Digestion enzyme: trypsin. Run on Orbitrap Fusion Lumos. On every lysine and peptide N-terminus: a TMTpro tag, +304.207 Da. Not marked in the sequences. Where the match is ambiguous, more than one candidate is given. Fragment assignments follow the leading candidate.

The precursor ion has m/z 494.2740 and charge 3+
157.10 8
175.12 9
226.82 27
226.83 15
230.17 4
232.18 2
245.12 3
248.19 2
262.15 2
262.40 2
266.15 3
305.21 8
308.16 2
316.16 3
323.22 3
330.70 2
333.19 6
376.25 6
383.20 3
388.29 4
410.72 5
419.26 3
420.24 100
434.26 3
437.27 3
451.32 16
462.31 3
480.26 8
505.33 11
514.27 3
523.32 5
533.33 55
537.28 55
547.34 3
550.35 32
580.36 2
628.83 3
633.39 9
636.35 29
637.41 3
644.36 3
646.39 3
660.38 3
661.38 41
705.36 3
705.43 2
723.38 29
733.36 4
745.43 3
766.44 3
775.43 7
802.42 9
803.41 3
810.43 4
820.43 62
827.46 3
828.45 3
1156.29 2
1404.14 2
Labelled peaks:
175.12 y1
262.15 y2
333.19 y3
480.26 y4
537.28 y5
636.35 y6
723.38 y7
820.43 y8
410.72 y8 2+
420.24 b1
533.33 b2
661.38 b3
245.12 y2-NH3
316.16 y3-NH3
705.36 y7-H2O
802.42 y8-H2O
803.41 y8-NH3
644.36 b3-NH3
827.46 b5-H2O
828.45 b5-NH3
505.33 a2
633.39 a3
157.10 internal VG
305.21 tag ion
Top hit: DIQPSVGFASR [0.99]
PTMs: only the fixed ones; Molecular formula: C59[13C]7H106N16[15N]2O20; Precursor mass error: -0.3 ppm; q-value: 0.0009; Neutral mass: 1479.800 Da; Residues whose order the peaks leave open: none